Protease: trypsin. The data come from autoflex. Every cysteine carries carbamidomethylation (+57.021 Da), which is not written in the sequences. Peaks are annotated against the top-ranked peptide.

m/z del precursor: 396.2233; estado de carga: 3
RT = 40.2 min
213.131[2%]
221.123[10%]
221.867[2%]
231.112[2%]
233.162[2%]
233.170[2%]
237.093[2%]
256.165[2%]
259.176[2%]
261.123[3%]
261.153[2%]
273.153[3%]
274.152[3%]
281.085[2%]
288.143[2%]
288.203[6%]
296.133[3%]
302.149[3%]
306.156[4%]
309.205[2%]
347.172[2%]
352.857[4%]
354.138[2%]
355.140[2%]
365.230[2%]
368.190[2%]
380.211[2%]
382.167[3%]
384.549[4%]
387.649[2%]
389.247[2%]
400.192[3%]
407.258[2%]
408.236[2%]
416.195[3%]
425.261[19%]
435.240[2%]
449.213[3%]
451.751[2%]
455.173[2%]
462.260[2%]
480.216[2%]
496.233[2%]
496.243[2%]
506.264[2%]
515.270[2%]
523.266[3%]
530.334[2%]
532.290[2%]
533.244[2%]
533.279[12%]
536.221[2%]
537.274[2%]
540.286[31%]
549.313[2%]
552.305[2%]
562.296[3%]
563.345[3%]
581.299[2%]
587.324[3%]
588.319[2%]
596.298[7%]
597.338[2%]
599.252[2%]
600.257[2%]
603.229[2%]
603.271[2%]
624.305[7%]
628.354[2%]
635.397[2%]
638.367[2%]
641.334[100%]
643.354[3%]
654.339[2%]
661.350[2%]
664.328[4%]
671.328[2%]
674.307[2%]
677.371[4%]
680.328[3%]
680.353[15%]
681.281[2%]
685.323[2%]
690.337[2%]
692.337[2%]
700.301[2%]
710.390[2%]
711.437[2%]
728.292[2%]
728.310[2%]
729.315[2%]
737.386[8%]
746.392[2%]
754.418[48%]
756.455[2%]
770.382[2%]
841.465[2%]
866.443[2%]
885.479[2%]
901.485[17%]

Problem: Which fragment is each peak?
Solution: y5+ at 641.33; y6+ at 754.42; y4+ at 540.29; y3+ at 425.26; y7+ at 901.49; y6-NH3+ at 737.39; y5-NH3+ at 624.31; y2+ at 288.20; y4-NH3+ at 523.27; y3++ at 213.13; y3-NH3+ at 408.24; internal TDH at 354.14

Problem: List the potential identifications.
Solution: IATFITDHIR (prob. 99%)

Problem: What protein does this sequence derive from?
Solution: S-formylglutathione hydrolase (ESD, P10768), residues 265 to 274.

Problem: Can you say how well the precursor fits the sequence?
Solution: The mass error is -2.1 ppm, as the calculated m/z is 396.2241.

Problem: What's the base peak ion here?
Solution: m/z 641.334 is assigned as y5+, that is, the last 5 residues (TDHIR), charge 1+.